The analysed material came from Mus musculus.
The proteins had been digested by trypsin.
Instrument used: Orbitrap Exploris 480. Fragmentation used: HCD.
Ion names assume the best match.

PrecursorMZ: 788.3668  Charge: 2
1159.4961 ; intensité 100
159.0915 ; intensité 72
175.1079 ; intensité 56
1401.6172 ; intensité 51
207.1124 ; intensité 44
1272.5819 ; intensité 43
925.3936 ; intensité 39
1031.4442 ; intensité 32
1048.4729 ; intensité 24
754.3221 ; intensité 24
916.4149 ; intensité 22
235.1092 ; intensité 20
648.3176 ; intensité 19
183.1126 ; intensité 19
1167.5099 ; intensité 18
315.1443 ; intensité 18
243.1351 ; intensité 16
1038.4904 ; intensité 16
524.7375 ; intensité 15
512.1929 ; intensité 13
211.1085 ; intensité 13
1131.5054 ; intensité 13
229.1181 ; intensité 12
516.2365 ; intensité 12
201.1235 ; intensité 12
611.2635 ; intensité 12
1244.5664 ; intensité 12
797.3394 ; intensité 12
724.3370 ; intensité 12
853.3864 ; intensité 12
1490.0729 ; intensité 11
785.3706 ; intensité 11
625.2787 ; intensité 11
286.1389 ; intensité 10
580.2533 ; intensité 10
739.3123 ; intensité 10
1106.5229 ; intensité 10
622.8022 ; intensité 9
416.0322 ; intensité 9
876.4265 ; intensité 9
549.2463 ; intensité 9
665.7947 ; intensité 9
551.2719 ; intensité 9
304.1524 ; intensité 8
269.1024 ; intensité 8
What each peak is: 175.1079 (y2 +VG); 304.1524 (y3 +E); 235.1092 (b2 +AY); 549.2463 (b4 +WQ); 648.3176 (b5 +V); 785.3706 (b6 +H); 916.4149 (b7 +M); 1031.4442 (b8 +D); 1159.4961 (b9 +Q); 580.2533 (b9++); 1272.5819 (b10 +L); 1401.6172 (b11 +E); 286.1389 (y3-H2O); 207.1124 (a2); 1131.5054 (a9); 201.1235 (int(EV-CO)); 211.1085 (int(EV-H2O)); 229.1181 (int(EV)); 243.1351 (int(LE)); 315.1443 (int(WQ)); 512.1929 (int(HMDQ)); 551.2719 (int(WQVH)); 159.0915 (W immonium)
Putative peptide: AYWQVHMDQLEVG, 99%
Mods: none; Theoretical neutral mass: 1574.7188 Da; Explained intensity: 66%; Cleavages seen: 9 of 12; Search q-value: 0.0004